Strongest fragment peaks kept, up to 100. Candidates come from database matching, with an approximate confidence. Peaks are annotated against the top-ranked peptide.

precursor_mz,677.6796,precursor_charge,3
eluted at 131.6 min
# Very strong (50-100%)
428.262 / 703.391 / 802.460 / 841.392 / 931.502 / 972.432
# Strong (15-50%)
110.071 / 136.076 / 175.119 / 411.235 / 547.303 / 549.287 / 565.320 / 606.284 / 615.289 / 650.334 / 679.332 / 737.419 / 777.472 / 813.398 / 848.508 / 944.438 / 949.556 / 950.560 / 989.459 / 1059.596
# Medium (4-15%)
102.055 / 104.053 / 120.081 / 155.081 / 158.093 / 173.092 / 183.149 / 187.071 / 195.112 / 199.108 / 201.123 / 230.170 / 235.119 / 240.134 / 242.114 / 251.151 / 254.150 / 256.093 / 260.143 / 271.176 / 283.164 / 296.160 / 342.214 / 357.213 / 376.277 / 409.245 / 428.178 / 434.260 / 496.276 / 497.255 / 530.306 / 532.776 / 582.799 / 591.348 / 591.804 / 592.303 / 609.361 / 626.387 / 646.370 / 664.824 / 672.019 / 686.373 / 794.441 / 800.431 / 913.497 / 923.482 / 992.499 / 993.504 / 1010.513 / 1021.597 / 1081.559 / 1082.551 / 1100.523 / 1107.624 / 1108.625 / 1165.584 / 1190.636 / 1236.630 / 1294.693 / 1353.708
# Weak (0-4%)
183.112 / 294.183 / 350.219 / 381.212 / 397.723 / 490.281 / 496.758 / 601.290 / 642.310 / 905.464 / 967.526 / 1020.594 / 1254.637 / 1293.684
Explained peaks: 175.119 y1+, 490.281 y4+, 547.303 y5+, 646.370 y6+, 703.391 y7+, 802.460 y8+, 931.502 y9+, 1100.523 b7+, 615.289 b8++, 664.824 b9++, 158.093 y1-NH3+, 271.176 y2-NH3+, 342.214 y3-NH3+, 913.497 y9-H2O+, 905.464 y14-NH3++, 606.284 b8-H2O++, 102.055 Imm-E, 104.053 Imm-M, 120.081 Imm-F, 136.076 Imm-Y, 230.170 intact tag
Interpretation: GFDEYMK(tmt)EVGVGMALR
Est. probability: 90%
Other candidates: nothing close
PTMs: a TMT 6/10/11-plex tag on K7; Calculated monoisotopic mass: 2030.0168 Da; Bonds covered: 7 of 15; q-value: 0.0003; Neutral mass: 2030.017 Da

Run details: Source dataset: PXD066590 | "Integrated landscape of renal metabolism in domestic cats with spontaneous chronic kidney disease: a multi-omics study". The sample is from Felis catus. Sample conditions: material: kidney medulla. For digestion, trypsin was used. Spectrometer: Orbitrap Fusion Lumos.